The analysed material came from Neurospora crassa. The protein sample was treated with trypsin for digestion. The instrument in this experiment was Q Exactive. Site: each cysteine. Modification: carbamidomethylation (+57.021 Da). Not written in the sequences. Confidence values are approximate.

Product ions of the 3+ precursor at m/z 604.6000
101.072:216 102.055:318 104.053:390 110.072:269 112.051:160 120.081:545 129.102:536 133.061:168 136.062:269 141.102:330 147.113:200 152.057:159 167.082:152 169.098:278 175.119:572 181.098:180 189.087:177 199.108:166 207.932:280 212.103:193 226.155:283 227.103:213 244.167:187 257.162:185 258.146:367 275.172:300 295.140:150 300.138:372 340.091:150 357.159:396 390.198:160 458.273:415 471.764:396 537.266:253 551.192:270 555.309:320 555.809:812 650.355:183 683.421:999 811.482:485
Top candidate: TGT[+79.9663]PNPEADQALFDQK
Conf.: likely, 70%
Not ruled out: T[+79.9663]GTPNPEADQALFDQK, unlikely, 20%
Protein: CCHC-type domain-containing protein (NCU00483, Q7RWU4)
Protein positions: 66-81
Taxon: Neurospora crassa
Fragment matches (best match): [(147.113, "y1"), (275.172, "y2"), (390.198, "y3"), (537.266, "y4"), (650.355, "y5"), (340.091, "b3"), (551.192, "b5"), (129.102, "y1-H2O"), (257.162, "y2-H2O"), (258.146, "y2-NH3"), (101.072, "Imm-Q"), (102.055, "Imm-E"), (120.081, "Imm-F")]